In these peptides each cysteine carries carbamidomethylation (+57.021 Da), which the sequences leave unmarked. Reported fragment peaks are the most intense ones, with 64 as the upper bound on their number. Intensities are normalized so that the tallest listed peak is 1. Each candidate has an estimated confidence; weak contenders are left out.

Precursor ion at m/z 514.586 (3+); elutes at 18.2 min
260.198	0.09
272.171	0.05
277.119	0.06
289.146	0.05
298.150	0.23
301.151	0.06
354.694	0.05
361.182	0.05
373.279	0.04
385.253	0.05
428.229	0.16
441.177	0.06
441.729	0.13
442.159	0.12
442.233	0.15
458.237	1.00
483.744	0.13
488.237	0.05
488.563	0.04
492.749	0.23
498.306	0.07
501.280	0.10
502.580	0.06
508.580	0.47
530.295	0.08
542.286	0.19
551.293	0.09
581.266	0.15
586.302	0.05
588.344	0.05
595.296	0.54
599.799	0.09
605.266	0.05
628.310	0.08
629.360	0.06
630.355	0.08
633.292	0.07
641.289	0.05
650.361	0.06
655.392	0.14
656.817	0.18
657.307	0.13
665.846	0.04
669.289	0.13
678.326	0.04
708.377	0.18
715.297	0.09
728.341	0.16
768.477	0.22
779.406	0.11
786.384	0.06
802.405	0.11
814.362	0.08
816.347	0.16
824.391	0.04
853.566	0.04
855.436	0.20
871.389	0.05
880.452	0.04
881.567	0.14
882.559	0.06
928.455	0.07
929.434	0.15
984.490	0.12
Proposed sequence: QTGGDVEFIHPGER
How sure: fairly high
Not ruled out: none
Modified residues: none
Calculated monoisotopic mass: 1540.7270 Da
Intensity explained: 58%
Bonds covered: 10 of 13
Residues whose order the peaks leave open: Q1-T2, G12-R14
Matched peaks: internal EF 277.119; y5-H2O++ 289.146; y5++ 298.150; y6++ 354.694; y3 361.182; y7++ 428.229; b5-H2O 441.177; b5-NH3 442.159; y4 458.237; y8-H2O++ 483.744; y8++ 492.749; parent-H2O+++ 508.580; y9++ 542.286; y5 595.296; y10++ 599.799; y11++ 628.310; y12++ 656.817; b7-H2O 669.289; y6 708.377; b8-H2O 816.347; y7 855.436; b9-H2O 929.434; y8 984.490
Probably co-isolated: FTEVGYVGR (2+), giving y5 551.293; y6 650.361; y7 779.406; y8 880.452

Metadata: The sample originates from Myxococcus xanthus DK 1622. The sample: strain: DK1622 background; material: cells. Peptides were produced with trypsin as the protease. Note that the data were acquired on Orbitrap Exploris 480 with HCD fragmentation.